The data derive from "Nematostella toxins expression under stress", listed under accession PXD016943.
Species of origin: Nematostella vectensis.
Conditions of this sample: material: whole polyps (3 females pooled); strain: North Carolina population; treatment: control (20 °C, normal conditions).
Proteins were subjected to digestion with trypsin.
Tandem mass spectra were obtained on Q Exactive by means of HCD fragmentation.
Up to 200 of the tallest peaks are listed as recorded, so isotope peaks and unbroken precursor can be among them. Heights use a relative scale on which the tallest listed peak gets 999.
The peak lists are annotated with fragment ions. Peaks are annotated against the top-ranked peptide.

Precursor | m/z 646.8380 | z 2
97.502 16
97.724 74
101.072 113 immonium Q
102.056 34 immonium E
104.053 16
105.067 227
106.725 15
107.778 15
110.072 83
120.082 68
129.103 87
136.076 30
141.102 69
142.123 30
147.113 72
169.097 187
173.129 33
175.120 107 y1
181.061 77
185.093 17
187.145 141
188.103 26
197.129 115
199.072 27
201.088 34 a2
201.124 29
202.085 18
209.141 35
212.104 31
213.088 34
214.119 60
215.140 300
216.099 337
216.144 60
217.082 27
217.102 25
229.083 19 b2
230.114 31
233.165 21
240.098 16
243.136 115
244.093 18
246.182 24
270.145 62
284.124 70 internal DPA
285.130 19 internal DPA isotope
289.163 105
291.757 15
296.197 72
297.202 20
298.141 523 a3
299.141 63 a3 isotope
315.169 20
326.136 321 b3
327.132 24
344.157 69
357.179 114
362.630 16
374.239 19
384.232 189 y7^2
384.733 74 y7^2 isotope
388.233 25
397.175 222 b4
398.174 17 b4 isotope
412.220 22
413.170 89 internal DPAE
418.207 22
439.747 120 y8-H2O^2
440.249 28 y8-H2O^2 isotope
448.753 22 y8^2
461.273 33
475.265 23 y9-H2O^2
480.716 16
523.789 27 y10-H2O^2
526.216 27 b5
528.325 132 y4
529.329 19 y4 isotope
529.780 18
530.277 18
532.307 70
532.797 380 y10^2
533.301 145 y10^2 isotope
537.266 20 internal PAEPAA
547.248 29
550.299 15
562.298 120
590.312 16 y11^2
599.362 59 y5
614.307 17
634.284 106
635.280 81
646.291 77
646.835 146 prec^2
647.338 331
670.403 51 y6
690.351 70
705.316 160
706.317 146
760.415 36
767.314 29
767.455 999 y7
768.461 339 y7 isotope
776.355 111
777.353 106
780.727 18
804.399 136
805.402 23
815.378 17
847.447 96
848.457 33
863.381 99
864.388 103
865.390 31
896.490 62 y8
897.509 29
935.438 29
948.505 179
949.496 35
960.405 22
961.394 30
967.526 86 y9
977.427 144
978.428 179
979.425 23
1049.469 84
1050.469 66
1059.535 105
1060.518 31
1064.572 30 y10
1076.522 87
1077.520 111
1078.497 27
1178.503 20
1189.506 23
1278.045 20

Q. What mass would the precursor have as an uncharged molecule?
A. That works out to 1291.661 Da: (m/z − 1.00728) × 2.

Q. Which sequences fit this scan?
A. [+42.0106]-ADPAEPAAPQKR (confidence 99%)